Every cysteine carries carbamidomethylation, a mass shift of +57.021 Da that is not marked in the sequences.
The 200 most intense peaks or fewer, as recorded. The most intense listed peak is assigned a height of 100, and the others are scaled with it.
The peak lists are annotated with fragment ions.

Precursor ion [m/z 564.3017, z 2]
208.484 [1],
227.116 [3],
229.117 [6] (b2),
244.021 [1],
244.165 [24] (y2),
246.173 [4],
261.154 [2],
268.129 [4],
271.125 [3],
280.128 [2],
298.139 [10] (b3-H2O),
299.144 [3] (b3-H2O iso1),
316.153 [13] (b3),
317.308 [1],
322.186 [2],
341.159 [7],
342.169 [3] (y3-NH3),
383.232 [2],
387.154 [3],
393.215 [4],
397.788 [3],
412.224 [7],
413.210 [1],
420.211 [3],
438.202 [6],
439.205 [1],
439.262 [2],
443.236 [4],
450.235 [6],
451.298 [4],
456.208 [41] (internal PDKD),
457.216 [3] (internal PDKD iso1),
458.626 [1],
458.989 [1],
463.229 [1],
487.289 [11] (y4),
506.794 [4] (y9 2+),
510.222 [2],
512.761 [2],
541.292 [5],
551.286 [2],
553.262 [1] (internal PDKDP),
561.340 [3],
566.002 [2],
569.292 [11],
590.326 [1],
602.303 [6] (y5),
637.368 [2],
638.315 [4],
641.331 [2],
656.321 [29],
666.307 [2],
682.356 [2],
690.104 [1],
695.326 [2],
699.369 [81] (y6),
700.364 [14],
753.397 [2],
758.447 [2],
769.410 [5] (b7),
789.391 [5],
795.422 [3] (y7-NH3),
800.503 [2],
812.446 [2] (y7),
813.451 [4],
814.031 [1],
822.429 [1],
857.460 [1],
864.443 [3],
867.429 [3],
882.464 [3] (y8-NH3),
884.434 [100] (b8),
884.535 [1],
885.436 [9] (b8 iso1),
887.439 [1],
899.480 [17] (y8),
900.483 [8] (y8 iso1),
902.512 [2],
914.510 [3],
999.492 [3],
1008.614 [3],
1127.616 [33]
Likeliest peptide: DLSLPDKDPK 99%
Modifications: none | Bond coverage: 8 of 9 | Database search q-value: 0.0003 | Protein match: Biopolymer transporter ExbD (Fjoh_0491, A5FMP2) | Position in protein: 55-64 | Taxon: Flavobacterium johnsoniae | Order not shown by the fragments: P9-K10

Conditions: Source species: Flavobacterium johnsoniae. Digestion: trypsin. What were the spectra measured on? timsTOF Pro.